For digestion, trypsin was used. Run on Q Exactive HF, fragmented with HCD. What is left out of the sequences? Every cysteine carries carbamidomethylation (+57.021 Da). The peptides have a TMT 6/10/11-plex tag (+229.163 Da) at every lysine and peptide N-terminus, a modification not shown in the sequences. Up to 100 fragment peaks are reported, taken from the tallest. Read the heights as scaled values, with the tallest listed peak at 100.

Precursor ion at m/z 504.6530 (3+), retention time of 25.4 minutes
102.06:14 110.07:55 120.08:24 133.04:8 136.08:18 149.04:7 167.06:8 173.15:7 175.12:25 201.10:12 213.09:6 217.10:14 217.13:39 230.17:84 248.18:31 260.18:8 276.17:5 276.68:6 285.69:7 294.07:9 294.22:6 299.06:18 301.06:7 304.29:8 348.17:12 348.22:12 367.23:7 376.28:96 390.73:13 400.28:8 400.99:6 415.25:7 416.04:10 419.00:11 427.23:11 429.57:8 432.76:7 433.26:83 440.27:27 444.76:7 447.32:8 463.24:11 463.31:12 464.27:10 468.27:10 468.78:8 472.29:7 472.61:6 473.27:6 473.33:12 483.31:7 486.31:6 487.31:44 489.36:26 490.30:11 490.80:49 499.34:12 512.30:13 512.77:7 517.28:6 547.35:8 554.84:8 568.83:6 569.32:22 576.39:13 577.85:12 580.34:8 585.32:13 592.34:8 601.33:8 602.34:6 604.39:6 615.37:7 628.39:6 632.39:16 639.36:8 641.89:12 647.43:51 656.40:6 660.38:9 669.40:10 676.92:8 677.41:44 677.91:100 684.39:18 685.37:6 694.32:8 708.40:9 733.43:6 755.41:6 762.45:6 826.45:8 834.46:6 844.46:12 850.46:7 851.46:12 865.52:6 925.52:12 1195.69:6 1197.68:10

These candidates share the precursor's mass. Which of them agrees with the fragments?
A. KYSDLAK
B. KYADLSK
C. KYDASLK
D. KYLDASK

Best fit: C

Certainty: secure
Ions assigned:
376.28 → y1
230.17 → intact tag
433.26 → b3(2+)
647.43 → y4
489.36 → y2
136.08 → immonium Y
512.30 → b5(2+)
576.39 → y3
925.52 → y6
468.78 → b4(2+)
762.45 → y5
865.52 → b3
568.83 → b6(2+)
294.22 → b1(2+)
Likely interfering peptide: GIVEESVTGVHR [z=3] - y1 175.12, b2 400.28, y4 468.27, b3 499.34, y5 569.32, b4 628.39, b6 844.46